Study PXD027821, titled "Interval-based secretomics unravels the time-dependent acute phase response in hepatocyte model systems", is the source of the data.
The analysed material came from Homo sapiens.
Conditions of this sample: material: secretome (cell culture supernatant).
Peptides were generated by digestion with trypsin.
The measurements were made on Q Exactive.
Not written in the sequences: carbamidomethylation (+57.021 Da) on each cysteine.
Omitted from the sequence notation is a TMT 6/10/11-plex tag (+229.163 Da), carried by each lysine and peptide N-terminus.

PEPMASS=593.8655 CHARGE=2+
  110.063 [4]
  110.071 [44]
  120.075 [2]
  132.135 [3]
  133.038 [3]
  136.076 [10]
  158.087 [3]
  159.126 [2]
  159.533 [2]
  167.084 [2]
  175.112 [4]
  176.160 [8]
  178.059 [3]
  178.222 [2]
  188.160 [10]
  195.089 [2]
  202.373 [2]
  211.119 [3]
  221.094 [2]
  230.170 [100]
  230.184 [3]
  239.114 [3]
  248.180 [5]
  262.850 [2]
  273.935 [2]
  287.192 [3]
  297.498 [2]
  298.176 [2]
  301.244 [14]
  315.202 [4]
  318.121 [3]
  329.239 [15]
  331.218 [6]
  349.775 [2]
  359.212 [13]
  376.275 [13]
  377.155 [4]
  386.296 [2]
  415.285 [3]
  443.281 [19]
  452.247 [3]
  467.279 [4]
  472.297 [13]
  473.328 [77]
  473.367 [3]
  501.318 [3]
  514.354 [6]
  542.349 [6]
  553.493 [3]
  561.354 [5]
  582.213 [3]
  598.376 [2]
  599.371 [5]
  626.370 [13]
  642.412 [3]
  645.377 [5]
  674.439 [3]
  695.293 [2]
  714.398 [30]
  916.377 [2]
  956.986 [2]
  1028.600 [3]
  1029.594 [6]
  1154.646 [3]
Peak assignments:
* 230.170 = intact tag
* 301.244 = a1
* 329.239 = b1
* 376.275 = y1
* 415.285 = a2
* 443.281 = b2
* 473.328 = y2
* 514.354 = a3
* 542.349 = b3
* 599.371 = b4
* 645.377 = y4
* 714.398 = b5
Peptide call: VNVGDPK
ID confidence: near certain, 98%
Other candidates: none
Bonds covered: 6 of 6 | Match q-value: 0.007 | From protein: Complement C2 (C2, P06681) | Residues: 520-526 | Taxon: Homo sapiens | Observed mass: 1185.716 Da